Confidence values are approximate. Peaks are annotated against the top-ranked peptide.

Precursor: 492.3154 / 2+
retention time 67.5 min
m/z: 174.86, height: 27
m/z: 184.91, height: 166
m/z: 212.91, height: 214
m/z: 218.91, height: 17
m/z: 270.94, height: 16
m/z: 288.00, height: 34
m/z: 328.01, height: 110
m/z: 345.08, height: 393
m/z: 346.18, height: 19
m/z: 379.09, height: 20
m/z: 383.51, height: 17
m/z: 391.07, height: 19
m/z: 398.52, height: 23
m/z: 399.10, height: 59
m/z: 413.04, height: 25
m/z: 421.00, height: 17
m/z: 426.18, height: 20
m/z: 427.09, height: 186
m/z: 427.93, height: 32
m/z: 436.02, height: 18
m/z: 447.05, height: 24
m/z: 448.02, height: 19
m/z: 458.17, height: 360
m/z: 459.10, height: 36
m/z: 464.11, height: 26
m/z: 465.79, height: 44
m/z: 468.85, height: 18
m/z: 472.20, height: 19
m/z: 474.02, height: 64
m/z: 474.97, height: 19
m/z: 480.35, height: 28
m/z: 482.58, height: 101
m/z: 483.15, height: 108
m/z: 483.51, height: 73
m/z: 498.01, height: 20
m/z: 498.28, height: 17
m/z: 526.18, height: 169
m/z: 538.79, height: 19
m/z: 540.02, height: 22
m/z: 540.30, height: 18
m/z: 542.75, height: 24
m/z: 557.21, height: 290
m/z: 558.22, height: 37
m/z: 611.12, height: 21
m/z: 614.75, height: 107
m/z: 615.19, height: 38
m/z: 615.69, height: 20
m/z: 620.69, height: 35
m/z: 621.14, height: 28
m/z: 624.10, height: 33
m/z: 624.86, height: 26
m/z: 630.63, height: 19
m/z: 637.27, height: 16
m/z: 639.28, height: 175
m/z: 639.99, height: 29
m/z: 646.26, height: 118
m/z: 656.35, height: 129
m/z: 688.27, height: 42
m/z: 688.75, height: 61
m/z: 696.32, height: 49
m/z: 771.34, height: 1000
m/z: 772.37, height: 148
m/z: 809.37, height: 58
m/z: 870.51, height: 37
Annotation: 174.86 (y(1) +R); 288.00 (y(2) +L); 345.08 (y(3) +G); 458.17 (y(4) +I); 557.21 (y(5) +V); 656.35 (y(6) +V); 771.34 (y(7) +D); 870.51 (y(8) +V); 212.91 (b(2) +IV); 328.01 (b(3) +D); 427.09 (b(4) +V); 526.18 (b(5) +V); 639.28 (b(6) +I); 696.32 (b(7) +G); 809.37 (b(8) +L); 184.91 (a(2)); 399.10 (a(4)); 483.15 (p-H2O++); 427.93 (b(4) iso1); 459.10 (y(4) iso1); 558.22 (y(5) iso1); 772.37 (y(7) iso1)
First choice: IVDVVIGLR
Assignment confidence: high
Chemical formula: C45H82N12O12
Monoisotopic mass: 982.6175 Da
Mass error: -1.3 ppm
Share of listed intensity explained: 74%
Cleavages seen: 8 of 8
Order not shown by the fragments: none

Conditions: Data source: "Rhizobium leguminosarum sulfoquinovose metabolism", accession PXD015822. Source species: Rhizobium cf. leguminosarum. Sample details: material: whole cell lysate; treatment: sulfoquinovose. Cleavage enzyme: trypsin. Peptides were fragmented with CID and the spectra were recorded on LTQ Orbitrap Elite. Fragment m/z values are accurate only to about 0.5.